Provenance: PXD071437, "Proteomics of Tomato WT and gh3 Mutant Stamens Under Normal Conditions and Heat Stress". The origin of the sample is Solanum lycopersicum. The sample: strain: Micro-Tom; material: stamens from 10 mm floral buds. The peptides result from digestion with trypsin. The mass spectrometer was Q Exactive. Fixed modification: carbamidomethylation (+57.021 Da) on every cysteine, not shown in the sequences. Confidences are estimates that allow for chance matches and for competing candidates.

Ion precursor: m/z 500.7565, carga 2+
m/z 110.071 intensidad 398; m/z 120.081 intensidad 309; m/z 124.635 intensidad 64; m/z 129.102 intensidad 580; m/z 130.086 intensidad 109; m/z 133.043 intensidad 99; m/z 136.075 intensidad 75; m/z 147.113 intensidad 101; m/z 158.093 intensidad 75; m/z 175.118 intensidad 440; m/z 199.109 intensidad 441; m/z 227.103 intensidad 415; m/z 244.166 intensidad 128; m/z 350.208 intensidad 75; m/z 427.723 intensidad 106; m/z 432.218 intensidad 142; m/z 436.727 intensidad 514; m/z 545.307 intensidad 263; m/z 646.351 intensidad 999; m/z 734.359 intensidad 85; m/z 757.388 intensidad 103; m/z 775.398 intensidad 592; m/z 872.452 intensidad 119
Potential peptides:
1) GAPETIQER, 99%
Modified residues: none
Formula: C41H69N13O16
Theoretical neutral mass: 999.4985 Da
Error: -0.1 ppm
From protein: Cation-transporting ATPase (LOC101249766, A0A3Q7EN12)
Position in protein: 605-613
Neutral mass: 999.498 Da
Residues the ladder does not order: G1-A2, Q7-E8
Annotated peaks:
y5: 646.351
y6: 775.398
y7 2+: 436.727
internal PE-CO: 199.109
y1: 175.118
internal PE: 227.103
y4: 545.307
y3: 432.218
y7: 872.452
y7-H2O 2+: 427.723
y6-H2O: 757.388
y1-NH3: 158.093